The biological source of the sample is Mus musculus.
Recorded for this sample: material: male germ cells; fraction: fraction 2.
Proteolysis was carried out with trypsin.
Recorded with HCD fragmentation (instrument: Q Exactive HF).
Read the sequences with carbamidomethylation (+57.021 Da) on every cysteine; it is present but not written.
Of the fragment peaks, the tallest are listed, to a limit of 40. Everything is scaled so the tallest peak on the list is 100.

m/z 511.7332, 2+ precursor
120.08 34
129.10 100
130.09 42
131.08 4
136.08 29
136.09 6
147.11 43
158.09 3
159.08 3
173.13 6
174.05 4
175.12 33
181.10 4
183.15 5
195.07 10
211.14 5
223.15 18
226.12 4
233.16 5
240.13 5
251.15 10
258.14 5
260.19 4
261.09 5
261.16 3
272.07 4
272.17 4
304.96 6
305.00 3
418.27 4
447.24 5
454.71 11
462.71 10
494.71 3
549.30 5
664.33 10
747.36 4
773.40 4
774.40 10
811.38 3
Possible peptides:
1) NPM(ox)DMGTIK, firm
Modifications: oxidation on M3 | Formula: C41H71N11O15S2 | Calculated mass: 1021.4573 Da | Precursor mass error: -5.3 ppm | Backbone bonds with an ion: 6 of 8 | Taxon: Mus musculus | Neutral mass: 1021.452 Da | Stretches of unproven order: P2-M3, G6-T7
Labelled peaks: y1-H2O at 129.10; y1 at 147.11; y1-NH3 at 130.09; y8 2+ at 454.71; y6 at 664.33; b2-NH3 at 195.07; y5 at 549.30; y7-CH4SO at 747.36; y4 at 418.27; y2 at 260.19